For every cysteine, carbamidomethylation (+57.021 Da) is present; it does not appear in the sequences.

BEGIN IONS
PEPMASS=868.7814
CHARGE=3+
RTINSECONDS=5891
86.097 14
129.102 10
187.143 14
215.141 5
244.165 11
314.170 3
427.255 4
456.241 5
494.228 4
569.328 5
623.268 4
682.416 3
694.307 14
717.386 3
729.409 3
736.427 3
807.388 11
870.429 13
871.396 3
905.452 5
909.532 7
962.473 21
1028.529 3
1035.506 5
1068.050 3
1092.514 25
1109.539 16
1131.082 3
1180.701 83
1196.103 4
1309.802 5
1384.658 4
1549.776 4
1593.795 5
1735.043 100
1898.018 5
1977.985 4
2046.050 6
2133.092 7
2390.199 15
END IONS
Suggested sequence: VGDIEIANDKPMVLFGGMNVLESR
Match probability: 90%
Close rivals: none close
PTMs: none | Chemical formula: C113H186N30O36S2 | Calculated monoisotopic mass: 2603.3087 Da | Mass error: +5.2 ppm | Intensity explained: 27% | Bonds covered: 6 of 23 | From protein: 2-dehydro-3-deoxyphosphooctonate aldolase (kdsA, Q3KH93) | Location: 8-31
Fragment annotation: 86.097 = L/I immonium; 129.102 = a2; 314.170 = int EIA; 427.255 = int IEIA; 456.241 = int NVLE; 717.386 = y6; 870.429 = b17-NH3^2+; 905.452 = y8; 962.473 = y9; 1092.514 = y10-NH3; 1109.539 = y10; 1549.776 = y14; 1977.985 = y18

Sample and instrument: The sample under study is from Pseudomonas fluorescens. Conditions of this sample: material: cells; medium: BHI broth; time: 24 h growth; extract: whole-cell lysate, tryptic digest. Digested with trypsin. The mass spectrometer used for acquisition was TripleTOF 6600.